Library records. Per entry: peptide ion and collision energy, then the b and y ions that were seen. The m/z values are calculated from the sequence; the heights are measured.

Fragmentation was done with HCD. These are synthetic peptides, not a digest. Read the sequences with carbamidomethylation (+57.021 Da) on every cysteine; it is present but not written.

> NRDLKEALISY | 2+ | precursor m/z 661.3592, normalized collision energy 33
182.081   621 "y(1)"
269.113   661 "y(2)"
271.151   81 "b(2)"
378.704   95 "b(6)^2+"
382.197   95 "y(3)"
386.178   230 "b(3)"
414.222   500 "b(7)^2+"
468.774   40 "y(8)^2+"
470.764   932 "b(8)^2+"
499.262   594 "b(4)"
527.306   257 "b(9)^2+"
570.822   149 "b(10)^2+"
627.357   486 "b(5)"
756.400   432 "b(6)"
827.437   472 "b(7)"
940.521   999 "b(8)"
1053.605   283 "b(9)"

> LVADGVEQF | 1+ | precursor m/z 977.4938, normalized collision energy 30
166.086   320 "y(1)"
213.160   539 "b(2)"
284.197   170 "b(3)"
294.145   539 "y(2)"
399.224   390 "b(4)"
423.187   270 "y(3)"
456.245   999 "b(5)"
522.256   70 "y(4)"
555.314   410 "b(6)"
579.277   40 "y(5)"
684.356   210 "b(7)"
694.304   40 "y(6)"
765.341   110 "y(7)"
812.415   80 "b(8)"

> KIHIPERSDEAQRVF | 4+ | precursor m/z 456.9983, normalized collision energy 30
166.086   40 "y(1)"
190.126   20 "b(3)^2+"
246.668   10 "b(4)^2+"
359.533   10 "b(9)^3+"
379.245   300 "b(3)"
402.547   10 "b(10)^3+"
421.256   60 "y(3)"
445.221   220 "y(11)^3+"
492.329   30 "b(4)"
520.946   20 "b(13)^3+"
528.602   10 "y(13)^3+"
538.796   10 "b(9)^2+"
549.314   110 "y(4)"
554.281   20 "y(9)^2+"
566.297   20 "y(14)^3+"
603.317   60 "b(10)^2+"
618.802   60 "y(10)^2+"
620.352   40 "y(5)"
638.836   20 "b(11)^2+"
667.328   999 "y(11)^2+"
723.870   30 "y(12)^2+"
749.394   30 "y(6)"

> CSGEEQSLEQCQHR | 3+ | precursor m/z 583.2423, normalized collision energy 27
175.119   60 "y(1)"
248.070   190 "b(2)"
305.091   40 "b(3)"
312.178   60 "y(2)"
364.666   30 "y(5)^2+"
429.188   60 "y(6)^2+"
434.134   40 "b(4)"
440.236   30 "y(3)"
485.730   40 "y(7)^2+"
529.246   170 "y(8)^2+"
563.177   20 "b(5)"
593.275   150 "y(9)^2+"
600.267   100 "y(4)"
657.796   260 "y(10)^2+"
691.235   30 "b(6)"
722.318   130 "y(11)^2+"
728.326   150 "y(5)"
750.828   999 "y(12)^2+"
778.267   60 "b(7)"
794.344   470 "y(13)^2+"
857.368   160 "y(6)"
970.452   50 "y(7)"
1057.484   70 "y(8)"

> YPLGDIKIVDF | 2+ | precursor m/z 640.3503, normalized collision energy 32
166.086   410 "y(1)"
261.123   649 "b(2)"
281.113   599 "y(2)"
374.207   110 "b(3)"
380.182   70 "y(3)"
394.221   10 "b(7)^2+"
431.229   60 "b(4)"
450.763   80 "b(8)^2+"
493.266   30 "y(4)"
500.297   50 "b(9)^2+"
510.292   30 "y(9)^2+"
546.256   150 "b(5)"
557.811   120 "b(10)^2+"
558.819   999 "y(10)^2+"
621.361   220 "y(5)"
659.340   160 "b(6)"
734.445   200 "y(6)"
787.435   270 "b(7)"
849.472   70 "y(7)"
900.519   190 "b(8)"
906.493   539 "y(8)"
999.587   130 "b(9)"
1019.577   350 "y(9)"
1114.614   30 "b(10)"
1116.630   90 "y(10)"

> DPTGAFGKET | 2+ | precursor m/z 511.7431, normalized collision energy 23
120.066   450 "y(1)"
213.087   400 "b(2)"
249.108   130 "y(2)"
314.135   639 "b(3)"
326.669   10 "y(6)^2+"
355.179   10 "y(7)^2+"
371.156   190 "b(4)"
377.203   90 "y(3)"
387.693   100 "b(8)^2+"
405.703   470 "y(8)^2+"
434.225   519 "y(4)"
442.193   659 "b(5)"
452.214   609 "b(9)^2+"
454.230   509 "y(9)^2+"
581.293   789 "y(5)"
589.262   310 "b(6)"
646.283   80 "b(7)"
652.330   360 "y(6)"
709.352   999 "y(7)"
774.378   220 "b(8)"
810.399   529 "y(8)"
903.421   430 "b(9)"

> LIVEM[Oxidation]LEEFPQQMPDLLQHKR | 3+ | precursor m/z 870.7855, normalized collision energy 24
175.119   214 "y(1)"
227.175   956 "b(2)"
326.244   271 "b(3)"
397.753   71 "y(6)^2+"
440.273   57 "y(3)"
455.286   200 "b(4)"
503.793   357 "y(8)^2+"
568.331   71 "y(4)"
569.313   114 "y(9)^2+"
602.322   257 "b(5)"
633.343   43 "y(10)^2+"
715.406   157 "b(6)"
745.898   999 "y(12)^2+"
794.500   71 "y(6)"
819.433   599 "y(13)^2+"
844.448   143 "b(7)"
883.954   485 "y(14)^2+"
948.475   885 "y(15)^2+"
973.491   114 "b(8)"
1005.017   728 "y(16)^2+"
1006.579   514 "y(8)"
1078.535   657 "y(17)^2+"
1120.559   185 "b(9)"
1137.620   100 "y(9)"
1143.056   785 "y(18)^2+"
1192.590   970 "y(19)^2+"
1490.790   71 "y(12)"

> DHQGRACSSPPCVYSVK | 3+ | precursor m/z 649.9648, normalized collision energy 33
147.113   659 "y(1)"
246.181   170 "y(2)"
253.093   999 "b(2)"
333.213   270 "y(3)"
381.152   110 "b(3)"
413.175   100 "b(7)^2+"
426.718   130 "y(7)^2+"
456.691   70 "b(8)^2+"
475.244   330 "y(8)^2+"
496.277   150 "y(4)"
500.207   300 "b(9)^2+"
548.733   90 "b(10)^2+"
677.275   330 "b(12)^2+"
726.809   120 "b(13)^2+"
784.371   350 "y(14)^2+"
848.401   619 "y(15)^2+"
852.428   470 "y(7)"
949.481   420 "y(8)"
999.406   290 "b(9)"

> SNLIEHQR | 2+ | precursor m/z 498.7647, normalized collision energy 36
175.119   210 "y(1)"
202.082   999 "b(2)"
303.178   140 "y(2)"
315.166   220 "b(3)"
341.685   60 "y(5)^2+"
398.227   40 "y(6)^2+"
440.236   400 "y(3)"
569.279   779 "y(4)"
682.363   619 "y(5)"
795.447   250 "y(6)"

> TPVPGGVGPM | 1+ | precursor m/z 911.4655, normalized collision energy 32
199.108   50 "b(2)"
247.111   120 "y(2)"
298.176   100 "b(3)"
304.133   150 "y(3)"
395.229   40 "b(4)"
403.201   30 "y(4)"
452.250   20 "b(5)"
460.222   30 "y(5)"
509.272   50 "b(6)"
608.340   110 "b(7)"
614.297   999 "y(7)"
665.362   40 "b(8)"
713.365   70 "y(8)"

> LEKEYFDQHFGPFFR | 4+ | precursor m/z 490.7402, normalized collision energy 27
175.119   89 "y(1)"
243.134   179 "b(2)"
250.639   30 "b(4)^2+"
283.658   268 "y(4)^2+"
312.169   15 "y(5)^2+"
322.187   268 "y(2)"
332.171   45 "b(5)^2+"
371.229   30 "b(3)"
385.703   60 "y(6)^2+"
397.521   60 "b(9)^3+"
405.705   15 "b(6)^2+"
433.209   75 "y(10)^3+"
446.544   30 "b(10)^3+"
454.232   313 "y(7)^2+"
463.219   75 "b(7)^2+"
465.551   89 "b(11)^3+"
469.256   268 "y(3)"
487.563   15 "y(11)^3+"
500.271   89 "b(4)"
518.262   313 "y(8)^2+"
566.309   388 "y(4)"
573.276   656 "y(13)^3+"
575.775   999 "y(9)^2+"
595.777   194 "b(9)^2+"
616.290   924 "y(14)^3+"
623.330   924 "y(5)"
649.309   597 "y(10)^2+"
663.335   164 "b(5)"
669.312   60 "b(10)^2+"
697.822   283 "b(11)^2+"
730.841   313 "y(11)^2+"
770.398   492 "y(6)"
795.362   447 "y(12)^2+"
810.403   30 "b(6)"
907.457   89 "y(7)"
925.430   30 "b(7)"
1053.489   45 "b(8)"

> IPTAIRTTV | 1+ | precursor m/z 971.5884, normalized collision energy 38
211.144   220 "b(2)"
312.192   250 "b(3)"
383.229   999 "b(4)"
476.283   140 "y(4)"
496.313   170 "b(5)"
652.414   340 "b(6)"
854.509   180 "b(8)"